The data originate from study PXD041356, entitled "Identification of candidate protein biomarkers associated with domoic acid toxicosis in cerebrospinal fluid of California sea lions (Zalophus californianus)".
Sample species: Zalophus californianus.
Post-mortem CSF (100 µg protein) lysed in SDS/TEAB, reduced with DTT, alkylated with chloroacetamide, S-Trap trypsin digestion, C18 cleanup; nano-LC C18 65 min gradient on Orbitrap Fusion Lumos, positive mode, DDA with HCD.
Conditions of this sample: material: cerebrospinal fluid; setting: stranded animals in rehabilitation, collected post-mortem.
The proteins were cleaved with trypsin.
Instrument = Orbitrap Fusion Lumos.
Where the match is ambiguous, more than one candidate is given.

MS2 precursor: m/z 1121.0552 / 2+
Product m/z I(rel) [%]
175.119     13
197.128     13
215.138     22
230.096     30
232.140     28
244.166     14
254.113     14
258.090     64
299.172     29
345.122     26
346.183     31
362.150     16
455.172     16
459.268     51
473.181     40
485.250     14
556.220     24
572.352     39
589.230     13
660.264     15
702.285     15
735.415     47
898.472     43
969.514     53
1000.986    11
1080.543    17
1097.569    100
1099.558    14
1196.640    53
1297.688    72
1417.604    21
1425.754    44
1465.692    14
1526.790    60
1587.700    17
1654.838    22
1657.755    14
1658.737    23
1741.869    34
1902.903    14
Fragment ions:
m/z 175.12: y1+
m/z 232.14: y2+
m/z 346.18: y3+
m/z 459.27: y4+
m/z 572.35: y5+
m/z 735.42: y6+
m/z 898.47: y7+
m/z 969.51: y8+
m/z 1097.57: y9+
m/z 1196.64: y10+
m/z 1297.69: y11+
m/z 1425.75: y12+
m/z 1526.79: y13+
m/z 1654.84: y14+
m/z 1741.87: y15+
m/z 1080.54: y9-NH3+
m/z 215.14: a2+
m/z 230.10: int(PC[Carbamidomethyl]-CO)
m/z 258.09: int(PC[Carbamidomethyl])
m/z 299.17: int(VQA)
m/z 345.12: int(PC[Carbamidomethyl]S)
m/z 473.18: int(PC[Carbamidomethyl]SQ)
m/z 702.29: int(PC[Carbamidomethyl]SQTQ)
Potential peptides:
1) ELPC[Carbamidomethyl]SQTQTVQAYYILNGR | 99%
Theoretical neutral mass: 2240.0896 Da; Precursor error: +2.8 ppm; Matched intensity: 78%; Stretches of unproven order: E1-C4